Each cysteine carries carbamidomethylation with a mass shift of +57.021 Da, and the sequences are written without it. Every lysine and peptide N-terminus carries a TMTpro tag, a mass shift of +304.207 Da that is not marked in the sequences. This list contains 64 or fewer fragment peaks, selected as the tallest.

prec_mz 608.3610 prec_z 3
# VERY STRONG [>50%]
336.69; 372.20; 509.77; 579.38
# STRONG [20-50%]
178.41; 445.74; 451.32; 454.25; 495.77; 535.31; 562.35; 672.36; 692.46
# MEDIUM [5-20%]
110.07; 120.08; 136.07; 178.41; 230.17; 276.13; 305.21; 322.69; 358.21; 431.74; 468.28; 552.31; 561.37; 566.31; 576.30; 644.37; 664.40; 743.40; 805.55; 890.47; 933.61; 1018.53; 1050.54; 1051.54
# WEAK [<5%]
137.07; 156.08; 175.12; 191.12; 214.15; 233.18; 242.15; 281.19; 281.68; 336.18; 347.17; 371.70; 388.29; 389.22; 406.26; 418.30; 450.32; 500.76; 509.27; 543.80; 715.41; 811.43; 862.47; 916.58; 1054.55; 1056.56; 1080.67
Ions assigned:
y1+ +K	451.32
y2+ +Q	579.38
y3+ +I	692.46
y4+ +L	805.55
y5+ +Q	933.61
y6+ +F	1080.67
b1+ +T	406.26
b2+ +E	535.31
b3+ +H	672.36
b3++	336.69
b4+ +A	743.40
b4++	372.20
b5+ +F	890.47
b5++	445.74
b6+ +Q	1018.53
b6++	509.77
b7++ +L	566.31
y2-H2O+	561.37
y2-NH3+	562.35
y2-NH3++	281.68
y5-NH3+	916.58
b6-H2O++	500.76
a3+	644.37
a4+	715.41
a5+	862.47
internal QL-CO	214.15
internal QL	242.15
internal FQ	276.13
internal AFQ	347.17
internal FQL	389.22
Imm-H	110.07
Imm-F	120.08
whole tag	305.21
Peptide matches:
- TEHAFQLIQK: 0.99
Formula: C71[13C]14H137N17[15N]4O22 | Monoisotopic mass: 1822.0598 Da | Explained intensity: 77% | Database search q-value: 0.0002 | Species: Homo sapiens | Stretches of unproven order: none

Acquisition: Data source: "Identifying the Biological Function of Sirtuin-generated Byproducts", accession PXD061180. The sample originates from Homo sapiens. Conditions of this sample: strain: HCT116; material: cell lysate; extract: soluble fraction after 48-58 °C heat gradient; multiplexed treatments: water control, O-acetyl-ADP-ribose, ADP-ribose, nicotinamide, NAD, AMP (1 mM each). Digestion enzyme: trypsin. Peptides were fragmented with HCD and the spectra were recorded on Orbitrap Fusion Lumos.